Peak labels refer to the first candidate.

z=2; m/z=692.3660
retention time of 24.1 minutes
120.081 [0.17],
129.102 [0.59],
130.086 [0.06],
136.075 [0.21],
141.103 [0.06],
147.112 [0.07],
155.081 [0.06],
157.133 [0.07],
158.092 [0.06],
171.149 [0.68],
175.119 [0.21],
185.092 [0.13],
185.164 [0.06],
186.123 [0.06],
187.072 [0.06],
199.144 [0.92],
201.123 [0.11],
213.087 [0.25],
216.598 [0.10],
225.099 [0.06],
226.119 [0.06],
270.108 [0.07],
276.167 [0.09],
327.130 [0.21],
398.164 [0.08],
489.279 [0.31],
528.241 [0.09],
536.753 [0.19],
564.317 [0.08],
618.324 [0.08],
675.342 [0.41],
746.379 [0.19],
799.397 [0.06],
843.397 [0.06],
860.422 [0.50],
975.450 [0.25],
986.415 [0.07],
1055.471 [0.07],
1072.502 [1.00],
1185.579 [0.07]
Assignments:
y(1)-NH3	158.092
a(2)	171.149
y(1)	175.119
int. PD-CO	185.092
int. GE	187.072
b(2)	199.144
int. VT	201.123
int. PD	213.087
y(2)	276.167
int. PDN	327.130
int. PDNA	398.164
y(5)	489.279
y(11)-NH3++	528.241
y(11)++	536.753
y(6)	618.324
y(7)	675.342
y(8)	746.379
y(9)-NH3	843.397
y(9)	860.422
y(10)	975.450
y(11)-NH3	1055.471
y(11)	1072.502
y(12)	1185.579
What it could be: {"VVIPDNAGEGGVTR": "99%"}
PTMs: none; Formula: C58H98N18O21; Precursor mass error: +1.5 ppm; Explained intensity: 76%; Bonds covered: 10 of 13; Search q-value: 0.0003; Order not fixed by the main ion series: G10-V12

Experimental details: The sample: organism: Alternaria alternata; material: resting conidia. For digestion, trypsin was used. Instrument of acquisition: Q Exactive.